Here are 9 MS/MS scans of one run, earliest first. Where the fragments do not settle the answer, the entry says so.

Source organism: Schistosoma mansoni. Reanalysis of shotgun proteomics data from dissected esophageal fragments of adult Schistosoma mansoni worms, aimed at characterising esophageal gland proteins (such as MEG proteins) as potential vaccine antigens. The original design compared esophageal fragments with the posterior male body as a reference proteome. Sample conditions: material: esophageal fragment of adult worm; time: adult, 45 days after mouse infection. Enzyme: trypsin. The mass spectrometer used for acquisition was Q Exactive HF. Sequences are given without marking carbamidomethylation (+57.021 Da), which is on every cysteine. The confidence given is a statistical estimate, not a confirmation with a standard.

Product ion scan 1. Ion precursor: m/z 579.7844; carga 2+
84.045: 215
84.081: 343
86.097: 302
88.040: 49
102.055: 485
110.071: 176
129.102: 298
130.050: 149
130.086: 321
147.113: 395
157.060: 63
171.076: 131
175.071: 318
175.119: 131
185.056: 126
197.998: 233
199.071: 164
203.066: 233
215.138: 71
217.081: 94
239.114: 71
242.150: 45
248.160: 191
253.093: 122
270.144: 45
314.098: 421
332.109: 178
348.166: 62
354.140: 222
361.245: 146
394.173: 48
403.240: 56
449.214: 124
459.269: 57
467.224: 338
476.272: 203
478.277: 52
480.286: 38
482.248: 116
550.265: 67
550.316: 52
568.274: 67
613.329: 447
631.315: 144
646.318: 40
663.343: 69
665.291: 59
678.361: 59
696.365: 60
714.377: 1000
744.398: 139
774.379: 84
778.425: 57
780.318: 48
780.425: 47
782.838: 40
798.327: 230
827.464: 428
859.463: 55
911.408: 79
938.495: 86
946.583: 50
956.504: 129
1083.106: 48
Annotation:
147.113 y1
248.160 y2
361.245 y3
476.272 y4
613.329 y5
714.377 y6
827.464 y7
956.504 y8
203.066 b2
332.109 b3
798.327 b7
911.408 b8
129.102 y1-H2O
130.086 y1-NH3
696.365 y6-H2O
938.495 y8-H2O
185.056 b2-H2O
314.098 b3-H2O
665.291 b6-H2O
780.318 b7-H2O
88.040 a1
175.071 a2
199.071 internal-SE-H2O
215.138 internal-LT
217.081 internal-SE
239.114 internal-TH
253.093 internal-HD
354.140 internal-THD
467.224 internal-LTHD
84.045 imm. E-H2O
84.081 imm. K-NH3
86.097 imm. L/I
102.055 imm. E
110.071 imm. H
Call: DSELTHDLTK, probability 99%

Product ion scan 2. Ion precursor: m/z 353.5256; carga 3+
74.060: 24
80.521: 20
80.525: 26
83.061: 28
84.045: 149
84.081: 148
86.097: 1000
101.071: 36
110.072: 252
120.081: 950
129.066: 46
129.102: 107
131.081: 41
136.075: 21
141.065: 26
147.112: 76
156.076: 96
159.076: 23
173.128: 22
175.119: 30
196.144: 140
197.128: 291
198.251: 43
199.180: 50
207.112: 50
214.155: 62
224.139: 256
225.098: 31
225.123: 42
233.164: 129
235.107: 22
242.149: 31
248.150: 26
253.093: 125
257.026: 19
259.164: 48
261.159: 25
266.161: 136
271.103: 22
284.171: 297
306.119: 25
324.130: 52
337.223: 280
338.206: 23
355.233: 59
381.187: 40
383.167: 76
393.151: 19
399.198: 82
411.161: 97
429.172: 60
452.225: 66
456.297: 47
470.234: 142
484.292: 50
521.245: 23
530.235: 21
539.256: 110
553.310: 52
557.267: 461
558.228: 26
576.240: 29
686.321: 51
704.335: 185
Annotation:
147.112 y1
74.060 y1 2+
284.171 y2
399.198 y3
470.234 y4
557.267 y5
704.335 y6
242.149 b2
355.233 b3
129.102 y1-H2O
266.161 y2-H2O
381.187 y3-H2O
452.225 y4-H2O
539.256 y5-H2O
686.321 y6-H2O
224.139 b2-H2O
225.123 b2-NH3
337.223 b3-H2O
338.206 b3-NH3
484.292 b4-H2O
101.071 a1
214.155 a2
131.081 internal-SA-CO
141.065 internal-SA-H2O
159.076 internal-SA
207.112 internal-FS-CO
225.098 internal-DH-CO
233.164 internal-LF-CO
235.107 internal-FS
253.093 internal-DH
261.159 internal-LF
324.130 internal-ADH
411.161 internal-SADH
84.045 imm. Q-NH3
84.081 imm. K-NH3
86.097 imm. L/I
110.072 imm. H
120.081 imm. F
Call: QLLFSADHK, probability 99%

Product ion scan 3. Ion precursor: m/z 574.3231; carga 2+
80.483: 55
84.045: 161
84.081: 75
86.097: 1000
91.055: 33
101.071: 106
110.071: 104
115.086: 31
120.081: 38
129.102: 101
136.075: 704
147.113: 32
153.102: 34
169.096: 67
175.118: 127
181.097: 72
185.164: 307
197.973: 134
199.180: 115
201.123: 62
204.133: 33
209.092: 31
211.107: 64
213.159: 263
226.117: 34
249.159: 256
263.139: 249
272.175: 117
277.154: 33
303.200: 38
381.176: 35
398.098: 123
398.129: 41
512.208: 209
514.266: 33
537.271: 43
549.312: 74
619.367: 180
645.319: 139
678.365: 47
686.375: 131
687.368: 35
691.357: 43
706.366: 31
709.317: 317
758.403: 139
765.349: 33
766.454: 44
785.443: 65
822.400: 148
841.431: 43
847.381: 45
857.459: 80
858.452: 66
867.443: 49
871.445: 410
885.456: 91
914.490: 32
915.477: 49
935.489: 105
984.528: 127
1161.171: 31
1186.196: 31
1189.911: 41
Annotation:
147.113 y1
204.133 y2
303.200 y3
537.271 y5
709.317 y7
822.400 y8
935.489 y9
213.159 b2
129.102 y1-H2O
645.319 y7-CH4SO
758.403 y8-CH4SO
185.164 a2
84.081 imm. K-NH3
86.097 imm. L/I
Call: VIIIGDSM[Oxidation]VGK, probability 99%

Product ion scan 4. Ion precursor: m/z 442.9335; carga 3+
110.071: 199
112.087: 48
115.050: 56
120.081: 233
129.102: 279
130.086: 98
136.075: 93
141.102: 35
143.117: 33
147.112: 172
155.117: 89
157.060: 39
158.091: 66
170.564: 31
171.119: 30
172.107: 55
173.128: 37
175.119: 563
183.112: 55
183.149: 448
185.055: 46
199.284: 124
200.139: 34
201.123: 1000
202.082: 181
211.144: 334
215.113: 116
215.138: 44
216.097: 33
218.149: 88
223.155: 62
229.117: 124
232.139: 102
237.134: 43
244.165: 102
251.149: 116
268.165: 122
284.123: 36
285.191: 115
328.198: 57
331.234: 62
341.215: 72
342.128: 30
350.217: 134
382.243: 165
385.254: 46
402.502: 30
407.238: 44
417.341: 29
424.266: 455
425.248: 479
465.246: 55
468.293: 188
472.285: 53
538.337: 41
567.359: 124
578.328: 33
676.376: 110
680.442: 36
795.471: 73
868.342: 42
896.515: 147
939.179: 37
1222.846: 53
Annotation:
175.119 y1
385.254 y3
472.285 y4
676.376 y6
538.337 b5
158.091 y1-NH3
112.087 imm. R-NH3
120.081 imm. F
Call: KPIQAIGFSPIR, probability 90%
Likely also present: DLSNTDLVHIAK/3 at m/z 442.57, with y1 147.112, y2 218.149, b2 229.117, y3 331.234, y4 468.293, y5 567.359, y6 680.442, y7 795.471, y8 896.515

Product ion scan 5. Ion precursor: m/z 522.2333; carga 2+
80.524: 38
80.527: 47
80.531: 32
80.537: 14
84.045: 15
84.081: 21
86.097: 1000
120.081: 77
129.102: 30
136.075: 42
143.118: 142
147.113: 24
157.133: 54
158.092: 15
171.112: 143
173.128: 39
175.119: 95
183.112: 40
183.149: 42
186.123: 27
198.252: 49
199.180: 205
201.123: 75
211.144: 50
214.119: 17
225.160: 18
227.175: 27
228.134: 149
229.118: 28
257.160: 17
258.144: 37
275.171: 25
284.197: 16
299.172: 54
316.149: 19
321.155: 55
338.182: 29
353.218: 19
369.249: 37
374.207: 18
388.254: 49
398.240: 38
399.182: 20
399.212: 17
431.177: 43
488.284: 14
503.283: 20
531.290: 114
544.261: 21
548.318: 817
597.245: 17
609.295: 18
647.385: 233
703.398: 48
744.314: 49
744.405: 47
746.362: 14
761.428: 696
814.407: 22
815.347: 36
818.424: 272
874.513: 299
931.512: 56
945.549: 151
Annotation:
175.119 y1
597.245 y4
744.314 y5
815.347 y6
229.118 b2
158.092 y1-NH3
201.123 a2
84.045 imm. E-H2O
120.081 imm. F
Call: EVAFDFCR, probability 90%
Likely also present: VAINVPIYR/2 at m/z 522.81, with b2 171.112, b3 284.197, y2 338.182, b4 398.240, y4 548.318, y5 647.385, y6 761.428, y7 874.513, y8 945.549

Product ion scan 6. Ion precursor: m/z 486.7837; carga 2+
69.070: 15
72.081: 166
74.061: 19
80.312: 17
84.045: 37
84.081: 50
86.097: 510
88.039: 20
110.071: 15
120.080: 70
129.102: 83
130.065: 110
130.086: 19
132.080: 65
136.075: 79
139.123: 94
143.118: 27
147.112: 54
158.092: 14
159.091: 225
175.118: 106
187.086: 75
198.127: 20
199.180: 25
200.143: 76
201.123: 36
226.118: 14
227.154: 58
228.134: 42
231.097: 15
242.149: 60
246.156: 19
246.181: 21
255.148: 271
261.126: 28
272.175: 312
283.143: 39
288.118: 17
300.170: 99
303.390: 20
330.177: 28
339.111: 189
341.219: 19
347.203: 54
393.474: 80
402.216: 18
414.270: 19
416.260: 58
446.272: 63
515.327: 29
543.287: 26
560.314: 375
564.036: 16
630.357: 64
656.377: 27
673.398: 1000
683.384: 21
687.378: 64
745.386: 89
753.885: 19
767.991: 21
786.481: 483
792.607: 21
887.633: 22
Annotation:
175.118 y1
246.156 y2
347.203 y3
446.272 y4
560.314 y5
673.398 y6
786.481 y7
300.170 b2
158.092 y1-NH3
330.177 y3-NH3
543.287 y5-NH3
656.377 y6-NH3
272.175 a2
201.123 internal-VT
228.134 internal-IN
341.219 internal-LIN
72.081 imm. V
74.061 imm. T
86.097 imm. L/I
159.091 imm. W
Call: WLINVTAR, probability 99%
Likely also present: IM[Oxidation]VQNIDDVLQR/3 at m/z 487.26, with b2 261.126, y3 416.260, y4 515.327, y5 630.357, y6 745.386

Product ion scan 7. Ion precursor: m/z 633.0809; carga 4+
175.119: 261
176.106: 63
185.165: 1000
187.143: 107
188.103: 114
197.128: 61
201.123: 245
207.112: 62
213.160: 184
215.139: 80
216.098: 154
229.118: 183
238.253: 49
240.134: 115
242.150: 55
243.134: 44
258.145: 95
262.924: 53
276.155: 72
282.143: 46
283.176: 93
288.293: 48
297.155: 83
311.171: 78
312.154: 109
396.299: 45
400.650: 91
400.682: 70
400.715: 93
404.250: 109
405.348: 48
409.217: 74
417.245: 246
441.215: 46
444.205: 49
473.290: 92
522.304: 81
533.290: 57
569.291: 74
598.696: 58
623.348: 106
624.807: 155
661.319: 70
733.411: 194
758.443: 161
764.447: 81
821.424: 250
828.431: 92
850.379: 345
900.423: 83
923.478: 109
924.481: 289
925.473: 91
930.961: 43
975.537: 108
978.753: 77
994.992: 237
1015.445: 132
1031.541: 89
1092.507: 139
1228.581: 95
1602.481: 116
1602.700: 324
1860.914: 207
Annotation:
276.155 y2
404.250 y3
533.290 y4
733.411 y6
975.537 y8
1860.914 y16
930.961 y16 2+
994.992 y17 2+
213.160 b2
258.145 y2-H2O
185.165 a2
Call: LVNTLQADADRLEDELVTEKEK, probability 90%

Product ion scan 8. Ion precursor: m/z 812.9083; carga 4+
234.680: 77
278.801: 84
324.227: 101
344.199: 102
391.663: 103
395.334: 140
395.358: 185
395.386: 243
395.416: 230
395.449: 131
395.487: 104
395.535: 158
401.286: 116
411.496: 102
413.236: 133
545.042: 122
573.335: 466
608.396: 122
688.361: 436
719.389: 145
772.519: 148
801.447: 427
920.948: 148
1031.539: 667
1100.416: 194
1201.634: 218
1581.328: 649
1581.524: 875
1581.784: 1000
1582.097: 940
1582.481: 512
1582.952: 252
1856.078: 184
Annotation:
401.286 y3
573.335 y5
688.361 y6
801.447 y7
1031.539 y9
1201.634 y11
413.236 b4
324.227 internal-PII
Call: TTPIILSTYNQDGSIEEGQGITEIDGDILR, probability 60%

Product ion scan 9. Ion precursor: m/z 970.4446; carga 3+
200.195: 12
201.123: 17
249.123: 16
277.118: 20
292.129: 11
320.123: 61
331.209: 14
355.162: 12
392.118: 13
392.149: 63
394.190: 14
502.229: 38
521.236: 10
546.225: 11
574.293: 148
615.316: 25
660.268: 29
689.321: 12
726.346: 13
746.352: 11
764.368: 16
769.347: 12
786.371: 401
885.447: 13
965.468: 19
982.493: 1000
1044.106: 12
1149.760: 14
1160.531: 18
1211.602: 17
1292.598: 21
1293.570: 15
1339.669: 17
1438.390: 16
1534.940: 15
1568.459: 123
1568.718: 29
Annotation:
331.209 y3
574.293 y5
689.321 y6
786.371 y7
885.447 y8
982.493 y9
320.123 b3
764.368 b7
1292.598 b12
769.347 y7-NH3
965.468 y9-NH3
502.229 b5-H2O
615.316 b6-H2O
746.352 b7-H2O
1160.531 b11-H2O
292.129 a3
201.123 internal-LS
249.123 internal-FE-CO
277.118 internal-FE
Call: DGFLSLMGEDLNMFEDIPVPDNEVGR, probability 90%